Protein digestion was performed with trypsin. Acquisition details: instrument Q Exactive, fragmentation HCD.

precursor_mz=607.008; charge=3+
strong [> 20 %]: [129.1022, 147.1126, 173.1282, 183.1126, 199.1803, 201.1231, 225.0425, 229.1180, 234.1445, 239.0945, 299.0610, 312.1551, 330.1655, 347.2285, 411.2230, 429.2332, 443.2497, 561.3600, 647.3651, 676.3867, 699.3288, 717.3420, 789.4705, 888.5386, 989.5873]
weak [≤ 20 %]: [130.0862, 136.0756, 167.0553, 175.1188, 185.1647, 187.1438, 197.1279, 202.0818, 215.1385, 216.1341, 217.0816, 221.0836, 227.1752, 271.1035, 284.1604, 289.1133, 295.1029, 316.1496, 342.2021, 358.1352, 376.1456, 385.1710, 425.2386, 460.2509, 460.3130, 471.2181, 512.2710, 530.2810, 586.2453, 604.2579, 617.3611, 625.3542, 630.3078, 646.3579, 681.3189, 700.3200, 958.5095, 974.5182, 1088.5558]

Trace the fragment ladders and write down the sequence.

Neutral precursor mass: 1818.002 Da, from m/z 607.008 at charge 3+.

Take water plus a proton (19.018) as the start and read the y series from the C-terminus:
y1 147.1126: +128.0948 = K
y2 234.1445: +87.0319 = S
y3 347.2285: +113.0840 = L/I
y4 460.3130: +113.0845 = L/I
y5 561.3600: +101.0470 = T
y6 676.3867: +115.0267 = D
y7 789.4705: +113.0838 = L/I
y8 888.5386: +99.0681 = V
y9 989.5873: +101.0487 = T
Interval from the last y ion to the full peptide (MH+): 829.42 = residues not identified by this step

b ions: N-terminus first, starting mass one proton (1.007):
b2 229.1180: +228.1107 = a gap that could be D + L/I, or E + V, or M + P
b3 342.2021: +113.0841 = L/I
b4 429.2332: +87.0311 = S
b6 630.3078: +201.0746 = a gap that could be N + S
b7 717.3420: +87.0342 = S

Joining the ladders at b 717.3420 and y 989.5873: 113.09 = L/I

Putting the steps together: [228.1107 Da]LS[201.0746 Da]SLTVLDTLLSK. This is not a full sequence. I and L are not distinguished.

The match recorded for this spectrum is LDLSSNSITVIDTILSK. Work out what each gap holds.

228.1107 = LD (calculated 228.111)
201.0746 = SN (calculated 201.075)
Whole peptide: calculated 1817.999 Da, measured 1818.002.

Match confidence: high, 99%
Ions assigned:
129.1022,y1-H2O
130.0862,y1-NH3
147.1126,y1
187.1438,internal IT-CO
197.1279,internal IT-H2O
199.1803,internal IL-CO
201.1231,a2
202.0818,internal SN
215.1385,internal IT
216.1341,y2-H2O
217.0816,internal DT
227.1752,internal IL
229.1180,b2
234.1445,y2
271.1035,internal SSN-H2O
289.1133,internal SSN
312.1551,internal IDT-H2O
316.1496,internal DLS
330.1655,internal IDT
342.2021,b3
347.2285,y3
376.1456,internal SSNS
411.2230,b4-H2O
429.2332,b4
443.2497,internal IDTI
460.3130,y4
561.3600,y5
630.3078,b6
676.3867,y6
699.3288,b7-H2O
700.3200,b7-NH3
717.3420,b7
789.4705,y7
888.5386,y8
989.5873,y9
Likely co-fragmented peptide: VFRPFPVDELAQALSK (3+), giving y6 617.3611, b5 647.3651, b8 958.5095, y9 974.5182